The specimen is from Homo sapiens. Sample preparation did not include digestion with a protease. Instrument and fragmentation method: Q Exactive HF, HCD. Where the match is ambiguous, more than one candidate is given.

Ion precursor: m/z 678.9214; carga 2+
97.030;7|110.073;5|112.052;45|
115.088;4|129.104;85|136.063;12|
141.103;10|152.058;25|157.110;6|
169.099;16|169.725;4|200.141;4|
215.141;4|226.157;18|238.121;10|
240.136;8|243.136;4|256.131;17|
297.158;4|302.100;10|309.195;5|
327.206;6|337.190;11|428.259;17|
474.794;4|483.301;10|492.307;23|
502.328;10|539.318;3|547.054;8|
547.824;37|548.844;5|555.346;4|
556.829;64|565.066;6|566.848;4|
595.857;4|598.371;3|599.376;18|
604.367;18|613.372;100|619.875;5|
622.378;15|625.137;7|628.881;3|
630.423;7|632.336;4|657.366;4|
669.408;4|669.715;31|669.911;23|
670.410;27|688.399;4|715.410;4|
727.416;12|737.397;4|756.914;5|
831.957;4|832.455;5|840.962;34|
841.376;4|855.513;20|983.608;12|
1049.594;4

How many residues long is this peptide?
Number of residues: 11.

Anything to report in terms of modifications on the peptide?
None.

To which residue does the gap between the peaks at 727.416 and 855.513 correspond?
Taking the difference yields 128.097, in agreement with lysine (K), residue mass 128.095.

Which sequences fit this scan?
  REKLAEKKELL [0.99]

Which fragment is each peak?
internal-EL-28 = 215.141, internal-EL = 243.136, b7(2+) = 428.259, b8-18(2+) = 483.301, b8(2+) = 492.307, y4 = 502.328, b9-18(2+) = 547.824, b9(2+) = 556.829, b5 = 598.371, b10-18(2+) = 604.367, b10(2+) = 613.372, y5 = 630.423, p-18(2+) = 669.911, p-17(2+) = 670.410, b6 = 727.416, b7 = 855.513, b8 = 983.608

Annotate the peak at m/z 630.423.
The signal at m/z 630.423 is annotated y5: the last 5 residues (KKELL), charge 1+.

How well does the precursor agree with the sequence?
Calculated m/z 678.9141 implies an error of +10.8 ppm.

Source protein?
NF-kappa-B essential modulator (IKBKG, Q9Y6K9), residues 319 to 329.

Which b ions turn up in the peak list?
b5, b6, b7, b8, b9 and b10.